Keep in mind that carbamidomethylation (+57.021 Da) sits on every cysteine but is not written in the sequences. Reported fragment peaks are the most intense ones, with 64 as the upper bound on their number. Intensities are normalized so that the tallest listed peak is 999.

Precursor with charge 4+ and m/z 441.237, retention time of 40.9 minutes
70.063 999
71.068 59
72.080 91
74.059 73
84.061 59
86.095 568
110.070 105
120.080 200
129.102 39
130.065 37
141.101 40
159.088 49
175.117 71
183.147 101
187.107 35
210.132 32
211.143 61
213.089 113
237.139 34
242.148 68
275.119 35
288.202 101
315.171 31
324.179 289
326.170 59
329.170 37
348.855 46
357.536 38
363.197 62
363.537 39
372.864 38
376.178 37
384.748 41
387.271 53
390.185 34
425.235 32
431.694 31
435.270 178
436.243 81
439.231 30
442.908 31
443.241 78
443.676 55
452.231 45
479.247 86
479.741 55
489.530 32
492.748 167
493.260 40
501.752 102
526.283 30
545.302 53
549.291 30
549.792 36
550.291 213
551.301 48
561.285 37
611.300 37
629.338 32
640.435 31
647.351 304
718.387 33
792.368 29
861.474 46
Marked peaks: 70.063 (immonium P) | 71.068 (immonium P iso1) | 72.080 (immonium V) | 74.059 (immonium T) | 86.095 (immonium L/I) | 110.070 (immonium H) | 120.080 (immonium F) | 175.117 (y1) | 183.147 (a2) | 211.143 (b2) | 288.202 (y2) | 315.171 (y5-18^2+) | 324.179 (y5^2+) | 326.170 (b3) | 425.235 (b4) | 435.270 (y3) | 439.231 (int VTTH) | 492.748 (b9-18^2+) | 501.752 (b9^2+) | 526.283 (b5) | 549.291 (b10-18^2+) | 549.792 (b10-18^2+ iso1) | 550.291 (y4) | 629.338 (y5-18) | 647.351 (y5) | 861.474 (y7)
Proposed peptides:
1) PIDVTTHHTLPDFIR (99%)
Elemental formula: C80H124N22O23; Monoisotopic mass: 1760.9210 Da; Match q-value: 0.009; Taxon: Pseudomonas taiwanensis

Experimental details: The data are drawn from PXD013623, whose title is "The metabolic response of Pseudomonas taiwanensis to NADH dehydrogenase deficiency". Sample species: Pseudomonas taiwanensis. Sample details: strain: VLB120; material: cells. Proteolytic enzyme: trypsin. The instrument was 6550 iFunnel Q-TOF LC/MS.